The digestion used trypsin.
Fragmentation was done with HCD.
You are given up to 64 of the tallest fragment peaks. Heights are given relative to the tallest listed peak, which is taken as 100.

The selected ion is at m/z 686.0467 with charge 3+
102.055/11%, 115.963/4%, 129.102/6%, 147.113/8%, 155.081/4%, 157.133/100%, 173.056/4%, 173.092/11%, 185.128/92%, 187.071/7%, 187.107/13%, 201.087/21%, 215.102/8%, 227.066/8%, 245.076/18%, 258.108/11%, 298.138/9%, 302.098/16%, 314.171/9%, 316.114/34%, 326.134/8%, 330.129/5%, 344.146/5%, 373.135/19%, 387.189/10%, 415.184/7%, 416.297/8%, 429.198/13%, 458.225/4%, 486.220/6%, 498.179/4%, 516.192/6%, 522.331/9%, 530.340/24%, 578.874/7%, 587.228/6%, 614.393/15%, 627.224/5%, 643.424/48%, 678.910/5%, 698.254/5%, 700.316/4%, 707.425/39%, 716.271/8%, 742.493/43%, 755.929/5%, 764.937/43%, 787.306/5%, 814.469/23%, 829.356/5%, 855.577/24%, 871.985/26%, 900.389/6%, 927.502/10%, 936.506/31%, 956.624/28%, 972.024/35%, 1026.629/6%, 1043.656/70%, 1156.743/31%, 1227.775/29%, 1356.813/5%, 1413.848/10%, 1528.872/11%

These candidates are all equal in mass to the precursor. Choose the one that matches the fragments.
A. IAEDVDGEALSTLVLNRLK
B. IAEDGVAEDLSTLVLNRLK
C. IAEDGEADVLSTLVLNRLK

IAEDVDGEALSTLVLNRLK, candidate A.

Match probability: 0.99
What each peak is:
mz,ion
102.055,imm E
129.102,y1-18
147.113,y1
157.133,a2
173.056,internal DG
173.092,internal AE-28
185.128,b2
187.071,internal GE
187.107,internal DV-28
201.087,internal AE
215.102,internal DV
227.066,internal ED-18
245.076,internal ED
258.108,internal GEA
302.098,internal DGE
314.171,b3
316.114,internal AED
326.134,internal EDV-18
330.129,internal DVD
344.146,internal EDV
373.135,internal DGEA
415.184,internal AEDV
416.297,y3
429.198,b4
522.331,y9^2
530.340,y4
578.874,y10^2
614.393,y11^2
643.424,y5
678.910,y12^2
700.316,b7
707.425,y13^2
742.493,y6
755.929,y14-18^2
764.937,y14^2
814.469,y15^2
829.356,b8
855.577,y7
871.985,y16^2
900.389,b9
927.502,y17-18^2
936.506,y17^2
956.624,y8
972.024,y18^2
1026.629,y9-17
1043.656,y9
1156.743,y10
1227.775,y11
1356.813,y12
1413.848,y13
1528.872,y14